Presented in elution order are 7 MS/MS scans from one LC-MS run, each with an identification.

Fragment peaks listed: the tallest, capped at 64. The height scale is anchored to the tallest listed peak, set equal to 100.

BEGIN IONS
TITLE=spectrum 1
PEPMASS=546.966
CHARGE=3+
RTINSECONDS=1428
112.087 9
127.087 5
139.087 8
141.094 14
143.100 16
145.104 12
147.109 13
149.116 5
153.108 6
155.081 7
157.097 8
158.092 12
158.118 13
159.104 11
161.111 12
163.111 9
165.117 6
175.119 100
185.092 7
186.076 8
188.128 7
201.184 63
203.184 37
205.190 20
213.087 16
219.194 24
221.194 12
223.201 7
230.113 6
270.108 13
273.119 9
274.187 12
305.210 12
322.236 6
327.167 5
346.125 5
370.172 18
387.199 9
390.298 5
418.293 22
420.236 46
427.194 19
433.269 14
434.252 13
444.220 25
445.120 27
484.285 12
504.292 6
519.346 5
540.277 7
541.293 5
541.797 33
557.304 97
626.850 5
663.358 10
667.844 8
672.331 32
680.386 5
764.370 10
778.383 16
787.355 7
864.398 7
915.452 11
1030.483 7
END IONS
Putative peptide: [+304.2054]-DK[+304.2054]DDLGPDR - high, 99%
Matched peaks: y1+ 175.119, y5+ 557.304, b1+ 420.236, b4++ 541.797, y6+ 672.331, y4+ 444.220, y4-NH3+ 427.194, y3-NH3+ 370.172, internal PD 213.087, internal GPD 270.108, b3++ 484.285, whole tag 305.210, y1-NH3+ 158.092, internal K[+304.2054]DD 663.358, immonium R-NH3 112.087, y2-NH3+ 273.119, y3+ 387.199, y7+ 787.355, internal PD-CO 185.092, y5-NH3+ 540.277, internal GP 155.081, internal GP-CO 127.087, parent-NH3+++ 541.293, b6++ 626.850

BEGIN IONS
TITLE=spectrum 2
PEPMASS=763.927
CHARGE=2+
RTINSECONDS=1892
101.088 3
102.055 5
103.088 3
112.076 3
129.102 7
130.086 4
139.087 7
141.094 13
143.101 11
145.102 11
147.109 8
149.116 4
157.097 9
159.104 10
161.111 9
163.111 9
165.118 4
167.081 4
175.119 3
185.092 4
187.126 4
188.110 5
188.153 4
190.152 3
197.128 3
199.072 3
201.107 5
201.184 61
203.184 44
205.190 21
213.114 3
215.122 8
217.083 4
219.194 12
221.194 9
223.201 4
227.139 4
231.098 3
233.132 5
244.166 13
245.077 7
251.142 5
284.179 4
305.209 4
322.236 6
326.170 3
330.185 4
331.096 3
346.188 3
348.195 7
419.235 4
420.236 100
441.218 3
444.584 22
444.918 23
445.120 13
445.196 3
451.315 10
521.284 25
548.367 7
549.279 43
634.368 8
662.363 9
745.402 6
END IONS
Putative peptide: [+304.2054]-DELTESPK[+304.2054] - high, 99%
Matched peaks: b1+ 420.236, b2+ 549.279, a2+ 521.284, y1+ 451.315, b3+ 662.363, a3+ 634.368, y2+ 548.367, b4-H2O+ 745.402, immonium E 102.055, whole tag 305.209

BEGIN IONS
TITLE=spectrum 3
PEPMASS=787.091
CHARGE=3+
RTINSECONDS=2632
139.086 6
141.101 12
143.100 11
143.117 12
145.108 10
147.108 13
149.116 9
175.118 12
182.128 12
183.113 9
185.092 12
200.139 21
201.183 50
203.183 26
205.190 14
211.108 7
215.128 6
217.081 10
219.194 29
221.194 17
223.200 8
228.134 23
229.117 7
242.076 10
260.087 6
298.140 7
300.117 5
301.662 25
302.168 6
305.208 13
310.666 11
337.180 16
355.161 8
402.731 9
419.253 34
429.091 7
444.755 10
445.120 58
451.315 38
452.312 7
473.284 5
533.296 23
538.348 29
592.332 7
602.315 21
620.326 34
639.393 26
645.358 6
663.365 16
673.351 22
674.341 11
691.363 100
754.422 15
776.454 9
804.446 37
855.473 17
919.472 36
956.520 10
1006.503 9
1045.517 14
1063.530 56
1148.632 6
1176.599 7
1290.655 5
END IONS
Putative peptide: [+304.2054]-NNSAIDSGINLTTDTSK[+304.2054] - high, 99%
Matched peaks: b4+ 691.363, b8+ 1063.530, y1+ 451.315, b5+ 804.446, b6+ 919.472, b3+ 620.326, b1+ 419.253, y2+ 538.348, y3+ 639.393, internal IN 228.134, b2+ 533.296, b4-H2O+ 673.351, b3-H2O+ 602.315, internal IN-CO 200.139, y5+ 855.473, a4+ 663.365, y4+ 754.422, b8-H2O+ 1045.517, whole tag 305.208, b4-NH3+ 674.341, internal DSG-H2O 242.076, internal TD 217.081, y6+ 956.520, a5+ 776.454, b7+ 1006.503, b9+ 1176.599, y1+ M+1 452.312, internal ID 229.117, internal DSG 260.087, b10+ 1290.655

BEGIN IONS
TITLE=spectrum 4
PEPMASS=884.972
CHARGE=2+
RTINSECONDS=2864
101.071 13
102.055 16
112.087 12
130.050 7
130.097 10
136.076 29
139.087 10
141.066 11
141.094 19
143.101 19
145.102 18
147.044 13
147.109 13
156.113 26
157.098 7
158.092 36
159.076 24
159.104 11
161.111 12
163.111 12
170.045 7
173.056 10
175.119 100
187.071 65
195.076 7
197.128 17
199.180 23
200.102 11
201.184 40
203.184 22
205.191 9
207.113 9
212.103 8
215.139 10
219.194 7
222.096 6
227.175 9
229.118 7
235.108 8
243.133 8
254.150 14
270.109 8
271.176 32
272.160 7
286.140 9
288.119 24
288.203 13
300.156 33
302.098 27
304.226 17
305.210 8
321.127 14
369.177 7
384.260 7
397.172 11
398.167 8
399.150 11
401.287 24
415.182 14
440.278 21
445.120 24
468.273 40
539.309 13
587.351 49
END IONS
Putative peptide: [+304.2054]-YAQTGEIDGELLR - high, 99%
Matched peaks: y1+ 175.119, y5+ 587.351, b1+ 468.273, y1-NH3+ 158.092, internal GEI 300.156, y2-NH3+ 271.176, immonium Y 136.076, internal DGE 302.098, internal TGE 288.119, y3+ 401.287, a1+ 440.278, immonium E 102.055, internal GEID 415.182, b2+ 539.309, immonium Q 101.071, y2+ 288.203, immonium R-NH3 112.087, internal IDG 286.140, internal TGE-H2O 270.109, whole tag 305.210, y3-NH3+ 384.260

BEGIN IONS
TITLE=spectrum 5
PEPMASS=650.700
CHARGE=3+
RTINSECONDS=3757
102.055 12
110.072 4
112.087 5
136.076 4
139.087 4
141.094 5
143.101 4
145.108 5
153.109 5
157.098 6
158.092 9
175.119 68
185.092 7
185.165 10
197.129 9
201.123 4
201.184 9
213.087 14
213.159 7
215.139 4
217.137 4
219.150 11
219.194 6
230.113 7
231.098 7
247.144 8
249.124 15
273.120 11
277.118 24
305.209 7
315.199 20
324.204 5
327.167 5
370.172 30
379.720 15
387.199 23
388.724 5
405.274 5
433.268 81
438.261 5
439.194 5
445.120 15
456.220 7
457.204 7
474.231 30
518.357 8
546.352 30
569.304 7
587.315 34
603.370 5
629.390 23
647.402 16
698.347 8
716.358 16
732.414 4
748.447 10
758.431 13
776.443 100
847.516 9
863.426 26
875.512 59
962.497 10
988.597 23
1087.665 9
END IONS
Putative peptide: [+304.2054]-QLTEVLVFELSPDR - high, 99%
Matched peaks: b4+ 776.443, b1+ 433.268, y1+ 175.119, b5+ 875.512, y5+ 587.315, y3-NH3+ 370.172, y4+ 474.231, b2+ 546.352, y7+ 863.426, internal FE 277.118, b6+ 988.597, b3-H2O+ 629.390, y3+ 387.199, b3+ 647.402, y6+ 716.358, internal FE-CO 249.124, internal PD 213.087, b4-H2O+ 758.431, immonium E 102.055, y2-NH3+ 273.120, internal VF-CO 219.150, a4+ 748.447, y8+ 962.497, internal VL-CO 185.165, a5+ 847.516, internal LT-H2O 197.129, b7+ 1087.665, y1-NH3+ 158.092, a2+ 518.357, y6-H2O+ 698.347, internal VF 247.144, whole tag 305.209, y4-NH3+ 457.204, y5-H2O+ 569.304, internal SP 185.092, internal TE 231.098, internal VL 213.159, y4-H2O+ 456.220, internal SP-CO 157.098, a1+ 405.274, immonium R-NH3 112.087, internal LT 215.139, internal LS 201.123

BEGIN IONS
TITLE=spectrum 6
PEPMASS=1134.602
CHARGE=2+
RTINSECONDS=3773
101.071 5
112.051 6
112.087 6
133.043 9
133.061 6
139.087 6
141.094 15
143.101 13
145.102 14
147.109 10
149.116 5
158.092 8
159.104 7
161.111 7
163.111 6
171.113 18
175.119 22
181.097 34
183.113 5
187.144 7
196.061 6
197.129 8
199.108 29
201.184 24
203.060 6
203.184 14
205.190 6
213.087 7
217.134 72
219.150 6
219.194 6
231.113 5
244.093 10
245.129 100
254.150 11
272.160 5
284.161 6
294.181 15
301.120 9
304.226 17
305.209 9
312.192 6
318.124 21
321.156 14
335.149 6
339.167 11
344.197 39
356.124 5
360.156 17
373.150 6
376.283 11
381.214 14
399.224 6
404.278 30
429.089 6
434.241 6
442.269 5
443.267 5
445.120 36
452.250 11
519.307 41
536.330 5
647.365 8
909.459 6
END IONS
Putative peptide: [+304.2054]-VDQFDPFVVPTISAIC[+57.0215]R - fairly high, 90%
Matched peaks: b2+ 519.307, b1+ 404.278, y1+ 175.119, y2-NH3+ 318.124, a1+ 376.283, immonium C(cam) 133.043, whole tag 305.209, y1-NH3+ 158.092, b3+ 647.365, y2+ 335.149, immonium R-NH3 112.087, b5+ 909.459, immonium Q 101.071

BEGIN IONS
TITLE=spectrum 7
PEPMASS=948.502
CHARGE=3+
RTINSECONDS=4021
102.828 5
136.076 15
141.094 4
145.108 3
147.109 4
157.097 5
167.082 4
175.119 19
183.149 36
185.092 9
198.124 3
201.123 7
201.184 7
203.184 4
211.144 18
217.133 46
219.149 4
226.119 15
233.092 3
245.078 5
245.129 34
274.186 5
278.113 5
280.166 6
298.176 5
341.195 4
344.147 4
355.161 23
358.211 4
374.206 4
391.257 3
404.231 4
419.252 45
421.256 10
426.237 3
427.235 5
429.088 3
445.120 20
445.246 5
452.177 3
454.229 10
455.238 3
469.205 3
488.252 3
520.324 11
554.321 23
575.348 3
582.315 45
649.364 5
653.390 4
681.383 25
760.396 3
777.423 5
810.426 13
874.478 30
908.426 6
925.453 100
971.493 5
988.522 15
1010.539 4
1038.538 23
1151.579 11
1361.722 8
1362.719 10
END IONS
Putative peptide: [+304.2054]-NYVEDIPFLSPIYNPQEVFVR - high, 99%
Matched peaks: b5+ 925.453, internal PF-CO 217.133, b2+ 582.315, b1+ 419.252, internal IP-CO 183.149, internal PF 245.129, y7+ 874.478, b3+ 681.383, internal PQE 355.161, b6+ 1038.538, a2+ 554.321, y1+ 175.119, internal IP 211.144, immonium Y 136.076, y8+ 988.522, internal PQ 226.119, b4+ 810.426, y9+ 1151.579, y4+ 520.324, internal PQEV 454.229, y11+ M+1 1362.719, y3+ 421.256, internal SP 185.092, y11+ 1361.722, internal LS 201.123, b5-NH3+ 908.426, internal LSP-H2O 280.166, internal YN 278.113, y8-NH3+ 971.493, internal ED 245.078, internal SP-CO 157.097, internal PFLS 445.246, y2+ 274.186, y6+ 777.423, y5+ 649.364, internal LSP 298.176, a6+ 1010.539, a3+ 653.390, internal VED 344.147, internal IPF 358.211, internal SP-H2O 167.082, internal PIY 374.206, y3-NH3+ 404.231, internal NPQE 469.205, internal PQEV M+1 455.238, internal PQ-CO 198.124, internal PIYN 488.252, a1+ 391.257, y6-NH3+ 760.396

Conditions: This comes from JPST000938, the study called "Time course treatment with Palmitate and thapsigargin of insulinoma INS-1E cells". Species of origin: Rattus rattus. The sample: material: INS-1E insulinoma cells; strain: INS-1E. Digestion: trypsin. The instrument in this experiment was LTQ Orbitrap Velos; ions were fragmented by HCD.